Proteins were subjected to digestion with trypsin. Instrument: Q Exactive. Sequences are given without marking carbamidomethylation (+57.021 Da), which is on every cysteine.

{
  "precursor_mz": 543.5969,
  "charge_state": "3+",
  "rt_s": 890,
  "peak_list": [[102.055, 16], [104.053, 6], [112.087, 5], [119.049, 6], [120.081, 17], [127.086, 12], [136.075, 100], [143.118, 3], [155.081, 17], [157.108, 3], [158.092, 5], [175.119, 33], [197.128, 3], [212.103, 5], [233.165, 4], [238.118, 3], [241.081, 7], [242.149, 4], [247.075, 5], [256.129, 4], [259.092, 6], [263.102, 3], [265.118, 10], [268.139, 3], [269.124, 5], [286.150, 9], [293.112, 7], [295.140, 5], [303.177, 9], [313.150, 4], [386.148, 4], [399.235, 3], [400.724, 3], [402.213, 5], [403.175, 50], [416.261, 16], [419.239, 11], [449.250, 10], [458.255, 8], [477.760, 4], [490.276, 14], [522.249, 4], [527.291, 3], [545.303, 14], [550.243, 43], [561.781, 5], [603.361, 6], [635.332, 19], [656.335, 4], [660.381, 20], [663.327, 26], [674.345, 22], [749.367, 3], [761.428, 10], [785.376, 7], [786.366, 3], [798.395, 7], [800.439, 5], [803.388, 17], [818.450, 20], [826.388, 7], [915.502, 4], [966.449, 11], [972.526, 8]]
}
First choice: RMDFIYEEELQR
Match confidence: 99%
Formula: C71H109N19O23S; Precursor mass error: +1.5 ppm; Intensity explained: 71%; Bond coverage: 9 of 11; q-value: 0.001; Precursor neutral mass: 1627.769 Da
Fragment ions:
102.055: Imm-E
104.053: Imm-M
112.087: Imm-R-17
120.081: Imm-F
136.075: Imm-Y
157.108: y1-18
158.092: y1-17
175.119: y1
241.081: internal EE-18
242.149: internal LQ
247.075: internal MD
259.092: internal EE
263.102: internal DF
265.118: internal YE-28
286.150: y2-17
293.112: internal YE
303.177: y2
386.148: b3-17
399.235: y3-17
403.175: b3
416.261: y3
522.249: a4
527.291: y4-18
545.303: y4
550.243: b4
635.332: a5
656.335: y5-18
663.327: b5
674.345: y5
785.376: y6-18
786.366: y6-17
798.395: a6
803.388: y6
826.388: b6
966.449: y7